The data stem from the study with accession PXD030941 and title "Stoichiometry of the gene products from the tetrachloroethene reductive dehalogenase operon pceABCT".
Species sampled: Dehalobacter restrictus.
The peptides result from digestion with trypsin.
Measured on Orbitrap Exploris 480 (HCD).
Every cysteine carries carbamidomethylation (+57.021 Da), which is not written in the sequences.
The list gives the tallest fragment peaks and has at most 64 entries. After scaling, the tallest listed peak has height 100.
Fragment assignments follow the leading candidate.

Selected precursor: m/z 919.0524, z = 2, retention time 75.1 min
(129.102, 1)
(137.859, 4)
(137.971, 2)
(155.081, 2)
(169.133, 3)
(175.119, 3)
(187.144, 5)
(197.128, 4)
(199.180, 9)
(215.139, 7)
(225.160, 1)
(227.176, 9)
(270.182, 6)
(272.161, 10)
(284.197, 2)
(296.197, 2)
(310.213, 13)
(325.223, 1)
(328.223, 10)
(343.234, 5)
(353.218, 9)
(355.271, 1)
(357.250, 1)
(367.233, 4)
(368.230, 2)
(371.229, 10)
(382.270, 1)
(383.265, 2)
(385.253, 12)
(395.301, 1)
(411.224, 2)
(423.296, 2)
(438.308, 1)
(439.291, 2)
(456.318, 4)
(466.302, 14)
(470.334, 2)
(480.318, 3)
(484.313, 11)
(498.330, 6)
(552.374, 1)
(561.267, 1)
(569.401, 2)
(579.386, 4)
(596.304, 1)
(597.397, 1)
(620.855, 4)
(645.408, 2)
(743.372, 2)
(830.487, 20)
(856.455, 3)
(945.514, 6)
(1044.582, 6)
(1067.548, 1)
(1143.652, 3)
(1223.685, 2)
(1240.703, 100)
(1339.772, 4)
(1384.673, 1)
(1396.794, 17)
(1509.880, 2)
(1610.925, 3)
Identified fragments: y1 (175.119); y3 (385.253); y5 (645.408); y7 (830.487); y8 (945.514); y9 (1044.582); y10 (1143.652); y11 (1240.703); y11++ (620.855); y13 (1396.794); y14 (1509.880); y15 (1610.925); b2 (227.176); b3 (328.223); b5 (498.330); b6 (597.397); b13 (1339.772); y3-NH3 (368.230); y11-NH3 (1223.685); b3-H2O (310.213); b4-H2O (423.296); b5-H2O (480.318); b6-H2O (579.386); a2 (199.180); a5 (470.334); a6 (569.401); int VP-CO (169.133); int IT-CO (187.144); int VP (197.128); int IT (215.139); int IGV (270.182); int TIG (272.161); int VPV (296.197); int GVPV (353.218); int IGVP (367.233); int TIGV (371.229); int PVVD (411.224); int PVVDGQ (596.304)
Ranked matches:
1) IITIGVPVVDGQFIPLR: 0.99
Modified residues: none | Elemental formula: C87H145N21O22 | Mass error: +1.6 ppm | Taxon: Dehalobacter restrictus